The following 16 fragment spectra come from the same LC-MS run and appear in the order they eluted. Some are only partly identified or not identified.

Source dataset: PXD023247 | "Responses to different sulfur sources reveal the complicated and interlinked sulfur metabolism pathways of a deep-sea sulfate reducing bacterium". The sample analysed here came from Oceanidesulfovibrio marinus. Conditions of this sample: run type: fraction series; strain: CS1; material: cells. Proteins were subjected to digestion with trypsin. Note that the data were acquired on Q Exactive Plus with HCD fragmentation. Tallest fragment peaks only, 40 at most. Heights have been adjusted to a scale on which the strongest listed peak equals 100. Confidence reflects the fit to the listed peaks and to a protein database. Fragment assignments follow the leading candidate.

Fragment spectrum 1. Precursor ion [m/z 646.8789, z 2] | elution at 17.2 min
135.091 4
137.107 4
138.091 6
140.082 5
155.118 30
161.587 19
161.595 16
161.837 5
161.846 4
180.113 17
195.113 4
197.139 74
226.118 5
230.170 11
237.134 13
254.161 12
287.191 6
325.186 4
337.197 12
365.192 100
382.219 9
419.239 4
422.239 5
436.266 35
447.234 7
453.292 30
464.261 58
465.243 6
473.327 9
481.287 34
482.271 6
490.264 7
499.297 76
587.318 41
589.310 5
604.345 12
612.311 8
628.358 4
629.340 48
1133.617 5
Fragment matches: -
Peptide: unidentified
Neutral mass: 1291.743 Da

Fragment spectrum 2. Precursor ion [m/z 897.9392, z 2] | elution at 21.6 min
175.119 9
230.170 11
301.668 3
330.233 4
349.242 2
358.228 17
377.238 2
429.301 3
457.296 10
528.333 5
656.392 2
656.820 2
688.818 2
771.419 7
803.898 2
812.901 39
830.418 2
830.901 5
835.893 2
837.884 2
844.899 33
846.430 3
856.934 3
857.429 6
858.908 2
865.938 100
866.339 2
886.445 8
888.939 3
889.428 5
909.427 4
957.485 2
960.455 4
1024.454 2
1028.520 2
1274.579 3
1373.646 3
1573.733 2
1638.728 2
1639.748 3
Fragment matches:
  175.119 y1
  230.170 cleaved tag
  330.233 a1
  358.228 b1
  429.301 a2
  457.296 b2
  528.333 b3
  656.392 b4
  771.419 b5
  865.938 precursor-CH4SO^2
  886.445 b6
  888.939 precursor-H2O^2
  889.428 precursor-NH3^2
  909.427 y8
  957.485 b7
  960.455 y9-CH4SO
  1024.454 y9
  1028.520 b8
  1274.579 y12-CH4SO
  1373.646 y13-CH4SO
Peptide: (tmt)-QVAQDDAASNM(ox)LMR
Reliability: 90%
Close rivals: (tmt)-QVAQDDAASNMLM(ox)R, 10%
Molecular formula: C69[13C]4H124N21[15N]O26S2
Error: +2.0 ppm
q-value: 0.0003
Neutral mass: 1793.864 Da

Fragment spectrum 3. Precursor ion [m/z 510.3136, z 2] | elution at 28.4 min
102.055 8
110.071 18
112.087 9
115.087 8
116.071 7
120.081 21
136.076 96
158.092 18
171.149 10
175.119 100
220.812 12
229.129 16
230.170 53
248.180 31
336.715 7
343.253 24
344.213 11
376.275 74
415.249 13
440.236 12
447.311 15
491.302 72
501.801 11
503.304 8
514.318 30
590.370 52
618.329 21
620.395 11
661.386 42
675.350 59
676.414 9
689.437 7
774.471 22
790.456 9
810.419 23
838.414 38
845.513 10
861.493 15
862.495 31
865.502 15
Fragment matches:
  112.087 immonium R-NH3
  120.081 immonium F
  158.092 y1-NH3
  175.119 y1
  229.129 y2-NH3
  230.170 cleaved tag
  344.213 b1
  415.249 b2
  501.801 precursor-NH3^2
  514.318 b3
  661.386 b4
  676.414 y6
  774.471 b5
  845.513 b6
Peptide: (tmt)-NAVFLAR
Reliability: 99%
Molecular formula: C44[13C]4H79N12[15N]O11
Error: -0.0 ppm
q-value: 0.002
Neutral mass: 1018.613 Da

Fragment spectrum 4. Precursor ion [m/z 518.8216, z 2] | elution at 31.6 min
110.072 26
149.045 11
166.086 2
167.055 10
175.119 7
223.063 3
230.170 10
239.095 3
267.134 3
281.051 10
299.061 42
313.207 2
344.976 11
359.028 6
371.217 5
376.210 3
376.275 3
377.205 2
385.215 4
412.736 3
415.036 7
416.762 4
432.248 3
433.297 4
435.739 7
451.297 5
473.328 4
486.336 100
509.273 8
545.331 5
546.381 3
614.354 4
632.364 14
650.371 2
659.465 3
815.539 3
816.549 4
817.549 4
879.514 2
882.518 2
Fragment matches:
  175.119 y1
  230.170 cleaved tag
  632.364 b4-H2O
  650.371 b4
Peptide: (tmt)-TATFVLR
Reliability: 45%
Neutral mass: 1035.629 Da

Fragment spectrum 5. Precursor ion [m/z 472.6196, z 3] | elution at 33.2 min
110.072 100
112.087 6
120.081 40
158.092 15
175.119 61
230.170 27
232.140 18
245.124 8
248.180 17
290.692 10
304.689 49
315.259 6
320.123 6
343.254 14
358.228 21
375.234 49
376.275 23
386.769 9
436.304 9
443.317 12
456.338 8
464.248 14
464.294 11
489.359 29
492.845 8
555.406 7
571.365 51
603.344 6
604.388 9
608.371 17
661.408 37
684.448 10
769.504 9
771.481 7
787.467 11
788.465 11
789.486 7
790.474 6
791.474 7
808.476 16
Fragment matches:
  110.072 immonium H
  120.081 immonium F
  230.170 cleaved tag
  304.689 b4^2
  320.123 int(FGD)
  358.228 b2
  376.275 y1
  443.317 a3
  464.248 b7^2
  489.359 y2
  604.388 y3
  608.371 b4
  661.408 y4
  808.476 y5
Peptide: (tmt)-GAIHFGDLK(tmt)
Reliability: 99%
Molecular formula: C60[13C]8H108N14[15N]2O16
Error: +2.2 ppm
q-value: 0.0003
Neutral mass: 1414.837 Da

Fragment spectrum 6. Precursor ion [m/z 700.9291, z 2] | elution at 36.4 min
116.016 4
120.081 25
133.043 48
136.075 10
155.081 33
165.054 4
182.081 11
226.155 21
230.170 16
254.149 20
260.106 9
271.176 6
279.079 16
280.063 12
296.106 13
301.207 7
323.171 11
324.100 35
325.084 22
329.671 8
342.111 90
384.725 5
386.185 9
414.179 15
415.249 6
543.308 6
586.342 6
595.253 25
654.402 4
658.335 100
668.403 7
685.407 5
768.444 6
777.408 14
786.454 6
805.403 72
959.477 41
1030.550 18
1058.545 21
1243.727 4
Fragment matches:
  230.170 cleaved tag
  654.402 b4
  768.444 b5
Peptide: (tmt)-PVLDNLSGK(tmt)
Reliability: 40%
Neutral mass: 1399.844 Da

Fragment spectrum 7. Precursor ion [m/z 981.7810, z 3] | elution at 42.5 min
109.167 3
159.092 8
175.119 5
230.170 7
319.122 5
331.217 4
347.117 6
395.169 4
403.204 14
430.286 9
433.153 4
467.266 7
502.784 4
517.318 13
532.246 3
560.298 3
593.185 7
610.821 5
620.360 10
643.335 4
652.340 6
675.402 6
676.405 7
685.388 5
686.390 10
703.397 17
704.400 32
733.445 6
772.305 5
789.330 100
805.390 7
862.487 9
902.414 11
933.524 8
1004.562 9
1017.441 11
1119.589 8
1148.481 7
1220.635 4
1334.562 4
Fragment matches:
  159.092 immonium W
  175.119 y1
  230.170 cleaved tag
  319.122 int(C(cam)W-CO)
  347.117 int(C(cam)W)
  395.169 y7^2
  403.204 y4
  433.153 int(WMD)
  467.266 b6^2
  502.784 b7^2
  532.246 y5
  560.298 b8^2
  593.185 int(C(cam)WMD)
  610.821 b9^2
  620.360 b3
  652.340 b10-H2O^2
  733.445 b4
  772.305 y7-NH3
  789.330 y7
  805.390 b12^2
  862.487 b5
  902.414 y8
  933.524 b6
  1004.562 b7
  1017.441 y9
  1119.589 b8
  1148.481 y10
  1220.635 b9
  1334.562 y11
Peptide: K(tmt)FDIEAADTTQC(cam)WMDIPC(cam)EGGNR
Reliability: 95%
Molecular formula: C121[13C]4H192N33[15N]O42S3
Error: +0.4 ppm
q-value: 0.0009
Neutral mass: 2942.321 Da

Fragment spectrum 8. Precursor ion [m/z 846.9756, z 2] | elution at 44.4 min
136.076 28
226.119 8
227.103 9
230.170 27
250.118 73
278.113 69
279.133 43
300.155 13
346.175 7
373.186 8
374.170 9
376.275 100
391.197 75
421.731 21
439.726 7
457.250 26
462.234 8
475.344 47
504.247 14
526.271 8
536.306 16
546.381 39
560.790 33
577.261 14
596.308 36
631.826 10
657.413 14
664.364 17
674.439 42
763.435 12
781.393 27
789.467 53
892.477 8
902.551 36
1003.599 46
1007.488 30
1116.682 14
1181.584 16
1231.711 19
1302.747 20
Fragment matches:
  136.076 immonium Y
  230.170 cleaved tag
  250.118 a2
  278.113 b2
  300.155 int(LAD)
  373.186 b3-H2O
  374.170 b3-NH3
  376.275 y1
  391.197 b3
  462.234 b4
  475.344 y2
  546.381 y3
  577.261 b5
  657.413 y4-NH3
  674.439 y4
  789.467 y5
  902.551 y6
  1003.599 y7
  1116.682 y8
  1231.711 y9
  1302.747 y10
Peptide: NYLADLTLDQAVK(tmt)
Reliability: 99%
Molecular formula: C73[13C]4H126N17[15N]O24
Error: +4.1 ppm
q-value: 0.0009
Neutral mass: 1691.937 Da

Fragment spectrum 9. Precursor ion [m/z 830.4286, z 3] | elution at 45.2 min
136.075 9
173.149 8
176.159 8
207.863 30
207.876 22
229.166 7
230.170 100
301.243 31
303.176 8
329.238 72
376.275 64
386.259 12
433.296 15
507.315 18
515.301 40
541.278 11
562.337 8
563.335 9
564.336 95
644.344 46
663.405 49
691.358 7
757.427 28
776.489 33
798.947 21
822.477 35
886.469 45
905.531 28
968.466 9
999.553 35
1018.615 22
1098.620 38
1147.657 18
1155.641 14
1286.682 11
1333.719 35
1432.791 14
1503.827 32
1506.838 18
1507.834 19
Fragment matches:
  136.075 immonium Y
  230.170 cleaved tag
  376.275 y1
  433.296 y2
  562.337 y3
  691.358 b4
  968.466 b6
Peptide: (tmt)-FAQDYNLEQISIEM(ox)EGK(tmt)
Reliability: 70%
Neutral mass: 2488.264 Da

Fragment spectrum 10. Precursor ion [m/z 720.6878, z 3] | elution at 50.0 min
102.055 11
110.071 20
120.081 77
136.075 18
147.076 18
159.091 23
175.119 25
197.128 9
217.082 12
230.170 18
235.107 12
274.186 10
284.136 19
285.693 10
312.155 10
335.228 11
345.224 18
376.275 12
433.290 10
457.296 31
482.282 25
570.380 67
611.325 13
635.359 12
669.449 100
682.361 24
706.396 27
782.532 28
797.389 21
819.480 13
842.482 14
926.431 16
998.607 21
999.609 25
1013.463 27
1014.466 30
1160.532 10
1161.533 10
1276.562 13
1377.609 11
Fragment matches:
  102.055 immonium E
  110.071 immonium H
  136.075 immonium Y
  147.076 y1
  159.091 immonium W
  230.170 cleaved tag
  284.136 y2
  635.359 b3
  706.396 b4
  819.480 b5
Peptide: (tmt)-YLEALEN(deam)GWEDNVLHQ
Reliability: 30%
Close rivals: (tmt)-YLEALENGWEDN(deam)VLHQ, 25%
Neutral mass: 2159.042 Da

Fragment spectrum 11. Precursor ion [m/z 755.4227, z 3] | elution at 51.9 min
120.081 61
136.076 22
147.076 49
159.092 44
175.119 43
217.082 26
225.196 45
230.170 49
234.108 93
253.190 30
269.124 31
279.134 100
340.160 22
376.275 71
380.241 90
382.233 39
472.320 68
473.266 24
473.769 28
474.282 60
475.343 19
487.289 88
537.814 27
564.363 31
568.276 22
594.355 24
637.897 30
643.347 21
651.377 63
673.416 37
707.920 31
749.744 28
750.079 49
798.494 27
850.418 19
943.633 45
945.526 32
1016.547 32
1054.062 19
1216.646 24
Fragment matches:
  120.081 immonium F
  159.092 immonium W
  175.119 y1
  230.170 cleaved tag
  380.241 b3^2
  474.282 y3
  487.289 b5^2
  537.814 b6^2
  594.355 b7^2
  651.377 b8^2
  707.920 b9^2
  749.744 precursor-NH3^3
  750.079 precursor-NH3^3+i
  850.418 y6
Peptide: (tmt)-K(tmt)GDVDTLNIFNN(deam)WIR
Reliability: 90%
Close rivals: (tmt)-K(tmt)GDVDTLNIFN(deam)NWIR, 5%
Molecular formula: C97[13C]8H164N24[15N]2O29
Error: +4.2 ppm
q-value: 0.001
Neutral mass: 2263.246 Da

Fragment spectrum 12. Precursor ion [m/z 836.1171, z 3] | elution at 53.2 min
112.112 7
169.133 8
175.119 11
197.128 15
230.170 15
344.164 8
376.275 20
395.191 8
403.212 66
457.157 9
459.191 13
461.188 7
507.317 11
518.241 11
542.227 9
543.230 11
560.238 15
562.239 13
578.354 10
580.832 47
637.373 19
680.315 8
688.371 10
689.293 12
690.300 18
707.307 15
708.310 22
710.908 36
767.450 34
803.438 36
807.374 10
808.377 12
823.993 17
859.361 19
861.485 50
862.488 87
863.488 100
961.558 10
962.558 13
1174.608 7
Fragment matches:
  175.119 y1
  230.170 cleaved tag
  403.212 y3
  457.157 int(PEDD)
  518.241 y4
  580.832 b6^2
  637.373 b7^2
  710.908 b8^2
  767.450 b9^2
  823.993 b10^2
  859.361 y7
Peptide: (tmt)-TDK(tmt)IEDIFILPEDDPMR picked at isotope +1
Reliability: 99%
Molecular formula: C106[13C]8H183N23[15N]2O35S
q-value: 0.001
Neutral mass: 2505.329 Da (M+1 peak)

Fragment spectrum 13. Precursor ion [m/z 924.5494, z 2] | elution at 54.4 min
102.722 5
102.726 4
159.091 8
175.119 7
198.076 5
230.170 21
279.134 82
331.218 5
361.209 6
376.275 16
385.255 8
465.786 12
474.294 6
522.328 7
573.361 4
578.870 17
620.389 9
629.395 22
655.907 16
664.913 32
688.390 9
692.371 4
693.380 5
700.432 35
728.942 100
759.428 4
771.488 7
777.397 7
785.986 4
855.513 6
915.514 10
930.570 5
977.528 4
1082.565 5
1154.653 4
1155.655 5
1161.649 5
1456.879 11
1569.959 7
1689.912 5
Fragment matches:
  230.170 cleaved tag
  279.134 y2
  578.870 b6^2
  620.389 b7-H2O^2
  629.395 b7^2
  655.907 b8-H2O^2
  664.913 b8^2
  700.432 b9^2
  728.942 b10^2
  930.570 b4
  1456.879 b10
  1569.959 b11
Peptide: (tmt)-K(tmt)VEDILTAAGIPY
Reliability: 99%
Molecular formula: C80[13C]8H144N16[15N]2O24
Error: +1.8 ppm
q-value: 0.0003
Neutral mass: 1847.084 Da

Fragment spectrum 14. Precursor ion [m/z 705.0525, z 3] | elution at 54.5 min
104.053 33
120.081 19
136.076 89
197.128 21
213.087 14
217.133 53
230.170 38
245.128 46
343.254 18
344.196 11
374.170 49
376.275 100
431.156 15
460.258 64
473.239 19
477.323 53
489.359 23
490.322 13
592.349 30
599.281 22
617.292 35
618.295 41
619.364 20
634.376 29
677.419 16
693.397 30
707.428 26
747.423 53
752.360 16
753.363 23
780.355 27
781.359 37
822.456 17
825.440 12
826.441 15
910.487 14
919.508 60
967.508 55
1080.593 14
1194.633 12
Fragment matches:
  120.081 immonium F
  136.076 immonium Y
  213.087 int(PD)
  230.170 cleaved tag
  343.254 b1
  376.275 y1
  431.156 int(PDW(diox))
  460.258 y5^2
  489.359 y2
  490.322 b2
  619.364 b3
  707.428 y3
  747.423 b4
  822.456 y4
  910.487 b5
  919.508 y5
  967.508 b6
  1080.593 b7
  1194.633 b8
Peptide: (tmt)-LFEQYGLNPDW(diox)LK(tmt)
Reliability: 90%
Molecular formula: C94[13C]8H151N19[15N]2O27
Error: +2.8 ppm
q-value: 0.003
Neutral mass: 2112.136 Da

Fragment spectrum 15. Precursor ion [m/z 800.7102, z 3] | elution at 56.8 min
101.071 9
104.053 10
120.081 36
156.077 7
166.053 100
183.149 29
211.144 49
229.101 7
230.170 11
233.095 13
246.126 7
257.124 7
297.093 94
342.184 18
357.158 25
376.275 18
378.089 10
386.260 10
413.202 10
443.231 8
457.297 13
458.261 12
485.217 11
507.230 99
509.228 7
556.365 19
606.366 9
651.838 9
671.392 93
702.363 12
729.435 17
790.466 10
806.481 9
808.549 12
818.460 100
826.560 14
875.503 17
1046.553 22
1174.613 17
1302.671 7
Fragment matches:
  101.071 immonium Q
  104.053 immonium M
  120.081 immonium F
  166.053 y1
  183.149 int(LP-CO)
  211.144 int(LP)
  229.101 int(PM)
  230.170 cleaved tag
  233.095 y2-CH4SO
  257.124 int(QQ)
  297.093 y2
  342.184 int(PLM)
  357.158 int(PMQ)
  378.089 int(C(cam)C(cam)G)
  386.260 b2
  443.231 y4-CH4SO
  457.297 b3
  485.217 int(PMQQ)
  507.230 y4
  556.365 b4
  671.392 b5
  790.466 a6
  818.460 b6
  1046.553 b8
  1174.613 b9
  1302.671 b10
Peptide: (tmt)-GVAVDFPMQQTC(cam)C(cam)GLPLMM(ox)
Reliability: 95%
Molecular formula: C99[13C]4H167N24[15N]O30S5
Error: +2.9 ppm
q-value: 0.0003
Neutral mass: 2399.109 Da

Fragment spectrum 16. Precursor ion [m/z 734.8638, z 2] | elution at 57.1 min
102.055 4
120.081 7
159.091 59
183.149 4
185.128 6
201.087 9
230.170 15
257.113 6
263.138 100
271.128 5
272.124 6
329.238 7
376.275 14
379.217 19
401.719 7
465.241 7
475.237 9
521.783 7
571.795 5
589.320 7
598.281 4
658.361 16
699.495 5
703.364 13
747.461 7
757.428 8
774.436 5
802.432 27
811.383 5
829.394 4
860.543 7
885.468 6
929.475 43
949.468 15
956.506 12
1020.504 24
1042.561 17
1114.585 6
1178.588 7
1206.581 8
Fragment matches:
  102.055 immonium E
  120.081 immonium F
  159.091 immonium W
  230.170 cleaved tag
  263.138 y2
  329.238 b1
  589.320 b3
  703.364 b5
  774.436 a6
  802.432 b6
  885.468 b7-CH4SO
  949.468 b7
  956.506 b8-CH4SO
  1020.504 b8
  1178.588 a9
  1206.581 b9
Peptide: (tmt)-VMEGGVM(ox)AWPF
Reliability: 99%
Molecular formula: C65[13C]4H102N13[15N]O17S2
Error: +2.5 ppm
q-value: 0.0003
Neutral mass: 1467.713 Da